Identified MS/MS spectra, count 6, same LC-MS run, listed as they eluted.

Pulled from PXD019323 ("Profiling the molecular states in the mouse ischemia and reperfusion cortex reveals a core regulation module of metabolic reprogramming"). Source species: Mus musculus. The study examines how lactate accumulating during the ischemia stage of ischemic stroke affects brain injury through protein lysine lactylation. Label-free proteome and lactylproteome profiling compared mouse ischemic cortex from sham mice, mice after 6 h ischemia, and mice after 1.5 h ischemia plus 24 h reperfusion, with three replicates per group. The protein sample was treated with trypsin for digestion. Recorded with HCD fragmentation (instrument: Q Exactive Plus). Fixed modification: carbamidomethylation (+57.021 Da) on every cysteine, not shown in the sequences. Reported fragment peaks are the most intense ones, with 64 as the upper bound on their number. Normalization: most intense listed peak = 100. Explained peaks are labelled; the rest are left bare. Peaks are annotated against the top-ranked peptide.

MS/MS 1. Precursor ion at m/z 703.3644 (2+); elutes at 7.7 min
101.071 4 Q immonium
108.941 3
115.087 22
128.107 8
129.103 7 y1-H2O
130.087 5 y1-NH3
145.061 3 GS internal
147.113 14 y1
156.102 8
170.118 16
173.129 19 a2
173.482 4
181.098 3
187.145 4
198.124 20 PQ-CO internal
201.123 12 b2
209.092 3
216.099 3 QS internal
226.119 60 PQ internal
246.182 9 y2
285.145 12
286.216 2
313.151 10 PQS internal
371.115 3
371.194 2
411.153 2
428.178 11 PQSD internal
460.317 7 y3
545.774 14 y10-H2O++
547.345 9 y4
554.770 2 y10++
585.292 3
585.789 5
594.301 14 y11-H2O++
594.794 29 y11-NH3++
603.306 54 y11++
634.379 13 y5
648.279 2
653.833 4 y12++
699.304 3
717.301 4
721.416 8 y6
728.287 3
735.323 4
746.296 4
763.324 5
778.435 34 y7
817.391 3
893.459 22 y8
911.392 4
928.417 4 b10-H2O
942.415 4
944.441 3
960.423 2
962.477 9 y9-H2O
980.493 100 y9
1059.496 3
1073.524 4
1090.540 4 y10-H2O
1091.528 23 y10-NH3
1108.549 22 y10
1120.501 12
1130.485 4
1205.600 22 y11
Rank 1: VTPQSDGSSSK(hib)VK (0.90)
Calculated mass: 1404.7096 Da
Mass error: +3.3 ppm
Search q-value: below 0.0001
From protein: Heat shock 70 kDa protein 4 (Hspa4, Q61316)
Residues: 467-479
Observed mass: 1404.714 Da
Residues the ladder does not order: none

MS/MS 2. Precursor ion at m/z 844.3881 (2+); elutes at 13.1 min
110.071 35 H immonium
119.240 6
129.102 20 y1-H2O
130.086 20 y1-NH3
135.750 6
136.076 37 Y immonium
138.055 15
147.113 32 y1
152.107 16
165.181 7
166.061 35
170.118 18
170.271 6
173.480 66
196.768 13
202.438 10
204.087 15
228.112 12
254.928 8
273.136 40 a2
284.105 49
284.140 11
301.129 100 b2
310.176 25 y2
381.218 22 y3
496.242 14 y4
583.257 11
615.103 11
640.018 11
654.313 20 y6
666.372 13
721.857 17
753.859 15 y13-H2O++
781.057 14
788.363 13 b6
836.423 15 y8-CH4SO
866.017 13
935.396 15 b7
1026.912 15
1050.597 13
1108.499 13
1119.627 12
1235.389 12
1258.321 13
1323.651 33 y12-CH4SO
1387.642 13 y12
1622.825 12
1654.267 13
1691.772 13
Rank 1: YHDGTK(hib)M(ox)VSADAYK (0.90)
Calculated mass: 1686.7559 Da
Mass error: +3.4 ppm
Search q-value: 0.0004
From protein: 2',3'-cyclic-nucleotide 3'-phosphodiesterase (Cnp, P16330)
Residues: 74-87
Observed mass: 1686.762 Da
Residues the ladder does not order: Y1-H2, D3-K6, S9-A10

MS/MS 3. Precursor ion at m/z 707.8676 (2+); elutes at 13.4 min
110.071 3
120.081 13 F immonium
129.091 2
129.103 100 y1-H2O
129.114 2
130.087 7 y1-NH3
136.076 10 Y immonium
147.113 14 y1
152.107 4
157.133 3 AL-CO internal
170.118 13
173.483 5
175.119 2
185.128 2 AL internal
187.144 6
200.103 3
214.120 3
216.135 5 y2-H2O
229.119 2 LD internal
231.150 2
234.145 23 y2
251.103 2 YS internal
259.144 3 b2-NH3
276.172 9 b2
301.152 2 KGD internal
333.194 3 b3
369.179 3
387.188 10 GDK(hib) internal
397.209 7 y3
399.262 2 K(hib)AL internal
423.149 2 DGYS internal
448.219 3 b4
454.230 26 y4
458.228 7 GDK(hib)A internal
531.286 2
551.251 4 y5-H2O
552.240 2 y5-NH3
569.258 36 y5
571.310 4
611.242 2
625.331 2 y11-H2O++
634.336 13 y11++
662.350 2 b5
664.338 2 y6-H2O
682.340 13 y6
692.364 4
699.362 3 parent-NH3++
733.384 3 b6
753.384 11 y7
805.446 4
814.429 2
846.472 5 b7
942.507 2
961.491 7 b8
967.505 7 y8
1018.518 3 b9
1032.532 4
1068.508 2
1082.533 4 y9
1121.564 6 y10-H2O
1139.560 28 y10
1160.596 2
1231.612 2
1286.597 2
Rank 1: FKGDK(hib)ALDGYSK (0.90)
Calculated mass: 1413.7140 Da
Mass error: +4.7 ppm
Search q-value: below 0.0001
Observed mass: 1413.721 Da
Residues the ladder does not order: none

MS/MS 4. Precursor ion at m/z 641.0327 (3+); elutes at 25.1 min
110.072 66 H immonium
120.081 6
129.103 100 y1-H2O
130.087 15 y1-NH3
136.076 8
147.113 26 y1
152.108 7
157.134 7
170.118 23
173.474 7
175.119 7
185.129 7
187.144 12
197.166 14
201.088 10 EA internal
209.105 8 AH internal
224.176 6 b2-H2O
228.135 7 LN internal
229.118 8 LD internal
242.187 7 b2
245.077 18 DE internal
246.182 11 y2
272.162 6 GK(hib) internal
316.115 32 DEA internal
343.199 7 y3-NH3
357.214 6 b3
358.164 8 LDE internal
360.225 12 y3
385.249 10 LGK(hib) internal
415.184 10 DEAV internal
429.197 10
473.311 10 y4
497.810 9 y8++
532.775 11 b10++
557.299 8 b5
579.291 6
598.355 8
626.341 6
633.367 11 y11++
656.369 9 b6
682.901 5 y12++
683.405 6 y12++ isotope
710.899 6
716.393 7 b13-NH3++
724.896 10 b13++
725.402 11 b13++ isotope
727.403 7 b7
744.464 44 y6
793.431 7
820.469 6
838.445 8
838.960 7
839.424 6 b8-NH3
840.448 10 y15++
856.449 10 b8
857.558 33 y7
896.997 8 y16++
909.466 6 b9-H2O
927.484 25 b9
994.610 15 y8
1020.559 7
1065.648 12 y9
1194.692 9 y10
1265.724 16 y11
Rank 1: KLDEAVAEAHLGK(hib)LNVK (0.90)
Calculated mass: 1920.0680 Da
Mass error: +4.3 ppm
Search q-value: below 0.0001
Observed mass: 1920.076 Da
Residues the ladder does not order: E4-A5, G12-K13

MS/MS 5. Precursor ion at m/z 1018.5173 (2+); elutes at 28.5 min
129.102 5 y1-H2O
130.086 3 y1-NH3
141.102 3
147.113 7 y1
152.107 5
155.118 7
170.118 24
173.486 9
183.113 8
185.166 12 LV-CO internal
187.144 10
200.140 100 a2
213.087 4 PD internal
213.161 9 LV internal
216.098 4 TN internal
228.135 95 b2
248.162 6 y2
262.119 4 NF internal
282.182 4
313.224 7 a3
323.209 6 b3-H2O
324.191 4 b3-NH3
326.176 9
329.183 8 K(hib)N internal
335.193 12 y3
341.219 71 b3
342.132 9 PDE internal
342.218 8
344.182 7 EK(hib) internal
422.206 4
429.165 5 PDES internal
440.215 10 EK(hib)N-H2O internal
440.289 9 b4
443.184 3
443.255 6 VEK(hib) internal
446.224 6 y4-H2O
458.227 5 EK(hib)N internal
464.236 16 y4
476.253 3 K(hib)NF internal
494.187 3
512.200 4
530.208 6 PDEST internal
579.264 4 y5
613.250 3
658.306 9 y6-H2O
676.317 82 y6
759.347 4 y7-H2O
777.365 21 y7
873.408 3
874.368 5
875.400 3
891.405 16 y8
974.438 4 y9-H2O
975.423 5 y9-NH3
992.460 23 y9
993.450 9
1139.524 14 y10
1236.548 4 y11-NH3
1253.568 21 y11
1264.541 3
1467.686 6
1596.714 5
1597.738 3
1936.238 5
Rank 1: NILVEK(hib)NFTNTPDESTK (0.90)
Calculated mass: 2035.0110 Da
Mass error: +4.5 ppm
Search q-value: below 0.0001
From protein: Protein IMPACT (Impact, O55091)
Residues: 286-302
Observed mass: 2035.020 Da
Residues the ladder does not order: N1-I2, E5-K6

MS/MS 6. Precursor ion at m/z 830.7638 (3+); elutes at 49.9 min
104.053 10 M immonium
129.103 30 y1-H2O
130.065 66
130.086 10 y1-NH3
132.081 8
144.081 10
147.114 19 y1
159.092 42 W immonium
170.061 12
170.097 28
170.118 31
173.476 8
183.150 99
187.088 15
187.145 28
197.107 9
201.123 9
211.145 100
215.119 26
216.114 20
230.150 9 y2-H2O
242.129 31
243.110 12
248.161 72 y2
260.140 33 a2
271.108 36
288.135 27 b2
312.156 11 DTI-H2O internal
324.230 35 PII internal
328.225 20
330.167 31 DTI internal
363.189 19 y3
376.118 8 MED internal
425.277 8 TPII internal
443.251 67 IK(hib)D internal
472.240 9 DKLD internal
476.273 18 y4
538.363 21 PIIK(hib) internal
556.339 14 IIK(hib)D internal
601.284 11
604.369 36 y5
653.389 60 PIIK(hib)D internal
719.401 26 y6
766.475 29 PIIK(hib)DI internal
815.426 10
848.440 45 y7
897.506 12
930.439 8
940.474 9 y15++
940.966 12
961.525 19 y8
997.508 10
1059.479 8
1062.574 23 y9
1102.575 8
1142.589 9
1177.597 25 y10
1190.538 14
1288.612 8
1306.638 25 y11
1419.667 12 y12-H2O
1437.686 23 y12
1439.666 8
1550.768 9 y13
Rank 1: WTPIIK(hib)DIMEDTIEDKLDTK (0.90)
Calculated mass: 2489.2611 Da
Mass error: +3.4 ppm
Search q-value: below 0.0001
From protein: Syntaxin-binding protein 1 (Stxbp1, O08599)
Residues: 478-497
Observed mass: 2489.270 Da
Residues the ladder does not order: W1-T2, P3-I5, K6-D7